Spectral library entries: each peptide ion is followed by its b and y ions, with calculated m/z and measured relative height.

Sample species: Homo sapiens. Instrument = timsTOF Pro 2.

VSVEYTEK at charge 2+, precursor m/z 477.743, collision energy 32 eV
540.27/1.00(y4)  377.20/0.84(y3)  669.31/0.58(y5)  768.38/0.56(y6)  276.16/0.35(y2)
855.41/0.35(y7)  578.28/0.30(b5)  679.33/0.12(b6)

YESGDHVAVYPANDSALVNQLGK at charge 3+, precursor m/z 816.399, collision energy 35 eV
663.85/1.00(y13++)  430.18/0.97(b8++)  1122.53/0.90(b21++)  317.22/0.82(y3)  745.39/0.75(y14++)
445.28/0.65(y4)  559.32/0.64(y5)  958.43/0.62(b9)  803.34/0.60(b15++)  1078.04/0.60(y21++)
609.77/0.59(b11++)  859.36/0.55(b8)  702.31/0.54(b13++)  579.81/0.53(y11++)  929.54/0.50(y9)
1229.65/0.50(y12)  1121.49/0.47(b10)  895.41/0.45(b17++)  658.39/0.43(y6)  830.44/0.42(y16++)
771.47/0.41(y7)  944.94/0.40(b18++)  788.32/0.37(b7)  1158.61/0.35(y11)  1001.96/0.33(b19++)
1326.70/0.32(y13)  1044.57/0.30(y10)  293.11/0.27(b2)  1142.56/0.26(y22++)  842.51/0.23(y8)
1218.54/0.15(b11)  645.29/0.09(b12++)  689.25/0.07(b6)  1289.58/0.07(b12)

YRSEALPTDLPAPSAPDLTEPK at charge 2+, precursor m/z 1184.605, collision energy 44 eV
587.34/1.00(y5)  870.46/0.76(y8)  1335.72/0.67(y13)  799.42/0.55(y7)  1054.54/0.55(y10)
720.37/0.49(b6)  1033.49/0.15(b9)

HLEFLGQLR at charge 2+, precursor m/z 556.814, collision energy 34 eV
586.37/1.00(y5)  862.48/0.99(y7)  473.28/0.97(y4)  380.19/0.80(b3)  975.56/0.71(y8)
527.26/0.63(b4)  733.44/0.60(y6)  825.43/0.51(b7)  416.26/0.44(y3)  640.35/0.44(b5)
251.15/0.31(b2)